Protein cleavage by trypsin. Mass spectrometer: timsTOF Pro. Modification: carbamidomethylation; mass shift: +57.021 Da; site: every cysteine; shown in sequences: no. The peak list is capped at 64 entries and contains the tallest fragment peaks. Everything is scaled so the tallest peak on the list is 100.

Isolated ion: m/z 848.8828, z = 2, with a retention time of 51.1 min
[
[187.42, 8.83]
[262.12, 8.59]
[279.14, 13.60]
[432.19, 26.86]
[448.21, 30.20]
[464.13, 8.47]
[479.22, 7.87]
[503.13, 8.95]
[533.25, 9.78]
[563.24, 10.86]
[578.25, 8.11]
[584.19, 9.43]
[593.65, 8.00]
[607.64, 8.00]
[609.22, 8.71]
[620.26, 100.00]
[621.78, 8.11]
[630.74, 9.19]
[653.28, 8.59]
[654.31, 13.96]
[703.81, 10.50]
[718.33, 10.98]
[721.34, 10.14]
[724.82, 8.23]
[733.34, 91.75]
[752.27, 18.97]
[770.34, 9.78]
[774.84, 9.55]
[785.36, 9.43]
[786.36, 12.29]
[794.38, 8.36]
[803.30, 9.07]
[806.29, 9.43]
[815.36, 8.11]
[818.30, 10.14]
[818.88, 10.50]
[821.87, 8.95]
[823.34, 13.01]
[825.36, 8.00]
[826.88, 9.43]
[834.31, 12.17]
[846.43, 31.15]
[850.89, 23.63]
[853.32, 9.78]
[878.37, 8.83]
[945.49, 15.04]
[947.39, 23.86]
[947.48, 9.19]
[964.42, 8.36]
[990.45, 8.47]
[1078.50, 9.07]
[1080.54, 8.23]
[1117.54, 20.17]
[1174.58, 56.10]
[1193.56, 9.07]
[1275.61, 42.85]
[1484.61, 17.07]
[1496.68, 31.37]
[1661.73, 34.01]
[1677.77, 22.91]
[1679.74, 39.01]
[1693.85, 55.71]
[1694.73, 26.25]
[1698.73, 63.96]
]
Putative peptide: FNCTGGDVLLGDGTDR
Est. probability: 0.99
Calculated mass: 1695.7522 Da
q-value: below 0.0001
Measured neutral mass: 1695.751 Da
Residues the ladder does not order: F1-N2, G6-D7, G13-R16
Fragment annotation: y6 at 620.26, y7 at 733.34, y12 at 1174.58, y13 at 1275.61, y8 at 846.43, y4 at 448.21, b9-NH3 at 947.39, y11 at 1117.54, b7 at 752.27, y9 at 945.49, b8-NH3 at 834.31, y14^2 at 718.33, y5 at 563.24, b2 at 262.12, b9 at 964.42